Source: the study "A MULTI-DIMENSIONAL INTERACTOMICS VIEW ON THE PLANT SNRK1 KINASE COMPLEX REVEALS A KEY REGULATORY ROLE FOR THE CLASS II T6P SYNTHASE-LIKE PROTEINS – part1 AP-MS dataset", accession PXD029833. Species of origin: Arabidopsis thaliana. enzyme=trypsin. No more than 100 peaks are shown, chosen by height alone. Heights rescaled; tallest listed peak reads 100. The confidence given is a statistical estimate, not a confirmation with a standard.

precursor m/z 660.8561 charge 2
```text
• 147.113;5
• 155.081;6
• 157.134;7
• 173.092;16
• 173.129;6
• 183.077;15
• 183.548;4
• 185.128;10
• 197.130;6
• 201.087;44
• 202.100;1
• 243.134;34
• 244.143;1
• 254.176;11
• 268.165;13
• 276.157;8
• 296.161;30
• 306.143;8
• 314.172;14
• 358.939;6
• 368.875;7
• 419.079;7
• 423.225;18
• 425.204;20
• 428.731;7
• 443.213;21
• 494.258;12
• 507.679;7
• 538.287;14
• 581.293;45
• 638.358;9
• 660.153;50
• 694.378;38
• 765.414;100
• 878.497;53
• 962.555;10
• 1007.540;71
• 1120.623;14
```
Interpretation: EAIEIAISAFEK
Probability correct: 0.99
Modified residues: none; Molecular formula: C60H97N13O20; Precursor error: +0.3 ppm; Bond coverage: 10 of 11; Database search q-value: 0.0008; Neutral mass: 1319.698 Da; Residues the ladder does not order: E1-A2
Interpreted peaks: 765.414 is y7, 1007.540 is y9, 878.497 is y8, 581.293 is y5, 201.087 is b2, 694.378 is y6, 243.134 is int IE, 296.161 is b3-H2O, 443.213 is b4, 425.204 is b4-H2O, 423.225 is y3, 173.092 is a2, 183.077 is b2-H2O, 1120.623 is y10, 314.172 is b3, 538.287 is b5-H2O, 494.258 is y4, 185.128 is int AI, 306.143 is int SAF, 276.157 is y2, 157.134 is int AI-CO, 147.113 is y1